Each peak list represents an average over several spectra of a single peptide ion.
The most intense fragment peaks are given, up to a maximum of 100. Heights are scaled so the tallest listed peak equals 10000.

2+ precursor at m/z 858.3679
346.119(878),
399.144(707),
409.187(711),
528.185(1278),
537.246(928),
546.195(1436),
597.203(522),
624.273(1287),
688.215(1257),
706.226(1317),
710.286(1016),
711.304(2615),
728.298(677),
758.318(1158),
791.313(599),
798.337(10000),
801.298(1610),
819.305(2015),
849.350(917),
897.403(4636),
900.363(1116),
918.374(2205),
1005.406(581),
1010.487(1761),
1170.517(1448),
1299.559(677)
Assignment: EASEEC(+57.02)LVSSSQMMK, probability 0.99
Chemical formula: C67H114N18O28S3; Calculated mass: 1714.7212 Da
Explained peaks: 346.119 internal SEE, 399.144 b4-H2O, 409.187 y3, 528.185 b5-H2O, 537.246 y4, 546.195 b5, 624.273 y5, 688.215 b6-H2O, 706.226 b6, 711.304 y6, 758.318 y13^2, 791.313 a7, 798.337 y7, 801.298 b7-H2O, 819.305 b7, 849.350 precursor-H2O^2, 897.403 y8, 900.363 b8-H2O, 918.374 b8, 1005.406 b9, 1010.487 y9, 1170.517 y10, 1299.559 y11

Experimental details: The sample was obtained from Zea mays. Fragmentation used: CID.